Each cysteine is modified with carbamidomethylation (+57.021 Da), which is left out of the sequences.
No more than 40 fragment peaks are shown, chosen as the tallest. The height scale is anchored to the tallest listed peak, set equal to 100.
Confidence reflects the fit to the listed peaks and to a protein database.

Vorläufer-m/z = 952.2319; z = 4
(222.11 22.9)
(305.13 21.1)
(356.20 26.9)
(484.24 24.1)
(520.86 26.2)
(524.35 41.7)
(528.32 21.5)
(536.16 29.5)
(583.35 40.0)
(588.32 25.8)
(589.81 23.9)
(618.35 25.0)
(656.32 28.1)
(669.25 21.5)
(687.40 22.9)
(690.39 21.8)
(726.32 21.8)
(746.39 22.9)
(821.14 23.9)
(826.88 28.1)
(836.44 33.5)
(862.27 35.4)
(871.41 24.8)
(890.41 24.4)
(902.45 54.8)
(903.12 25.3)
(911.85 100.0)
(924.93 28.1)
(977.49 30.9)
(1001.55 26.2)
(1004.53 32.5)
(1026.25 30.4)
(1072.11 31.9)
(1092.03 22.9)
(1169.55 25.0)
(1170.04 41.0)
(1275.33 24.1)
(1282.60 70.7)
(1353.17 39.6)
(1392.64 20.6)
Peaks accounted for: 588.32 y4; 836.44 y6 +FT; 1169.55 y18++; 890.41 b8; 1170.04 y18++ iso1
Possible sequences:
1. YIDQGIAELVPGVLFIDEVHMLDIECFTYLHR: 60%

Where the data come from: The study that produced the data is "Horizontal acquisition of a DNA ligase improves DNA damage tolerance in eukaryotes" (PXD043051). Sample origin: Adineta vaga. The sample: material: whole animal soluble protein extract. The protease here was trypsin. Instrument = timsTOF Pro.